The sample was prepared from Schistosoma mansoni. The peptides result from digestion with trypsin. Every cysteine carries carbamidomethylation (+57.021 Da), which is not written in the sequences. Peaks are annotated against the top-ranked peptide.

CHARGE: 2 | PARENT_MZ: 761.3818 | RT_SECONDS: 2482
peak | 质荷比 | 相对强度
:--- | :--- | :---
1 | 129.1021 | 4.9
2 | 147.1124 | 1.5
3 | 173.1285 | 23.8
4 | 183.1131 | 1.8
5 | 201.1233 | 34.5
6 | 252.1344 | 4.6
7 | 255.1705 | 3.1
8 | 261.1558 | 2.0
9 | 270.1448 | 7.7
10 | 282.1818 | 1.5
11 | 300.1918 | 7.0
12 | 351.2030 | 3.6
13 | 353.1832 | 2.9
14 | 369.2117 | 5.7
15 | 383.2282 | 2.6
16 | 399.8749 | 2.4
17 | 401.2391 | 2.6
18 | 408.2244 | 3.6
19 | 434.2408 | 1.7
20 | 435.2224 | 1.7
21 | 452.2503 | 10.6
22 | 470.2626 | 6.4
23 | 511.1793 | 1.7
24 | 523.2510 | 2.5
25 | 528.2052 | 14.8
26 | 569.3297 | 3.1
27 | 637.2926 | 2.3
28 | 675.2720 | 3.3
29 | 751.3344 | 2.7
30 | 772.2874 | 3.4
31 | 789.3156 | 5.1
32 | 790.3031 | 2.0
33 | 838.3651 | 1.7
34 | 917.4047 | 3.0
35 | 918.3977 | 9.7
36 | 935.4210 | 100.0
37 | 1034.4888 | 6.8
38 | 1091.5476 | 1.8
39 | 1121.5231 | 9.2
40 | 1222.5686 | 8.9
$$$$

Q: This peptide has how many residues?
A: 14 amino acid residues.

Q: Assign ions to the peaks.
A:
  147.1124 y1 +K
  261.1558 y2 +N
  408.2244 y3 +F
  523.2510 y4 +D
  637.2926 y5 +N
  751.3344 y6 +N
  838.3651 y7 +S
  935.4210 y8 +P
  1034.4888 y9 +V
  1121.5231 y10 +S
  1222.5686 y11 +T
  201.1233 b2 +SL
  300.1918 b3 +V
  401.2391 b4 +T
  129.1021 y1-H2O
  917.4047 y8-H2O
  918.3977 y8-NH3
  183.1131 b2-H2O
  282.1818 b3-H2O
  383.2282 b4-H2O
  470.2626 b5-H2O
  569.3297 b6-H2O
  173.1285 a2
  528.2052 internal-PSNND
  675.2720 internal-PSNNDF

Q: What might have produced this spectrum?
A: SLVTSVPSNNDFNK (very strong, 99%)

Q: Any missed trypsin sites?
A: The peptide contains none.

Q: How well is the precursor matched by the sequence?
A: We calculate m/z 761.3808, so the error is +1.3 ppm.

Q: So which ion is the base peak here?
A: m/z: 935.4210 | Ion: y8 | Description: the last 8 residues (PSNNDFNK), charge 1+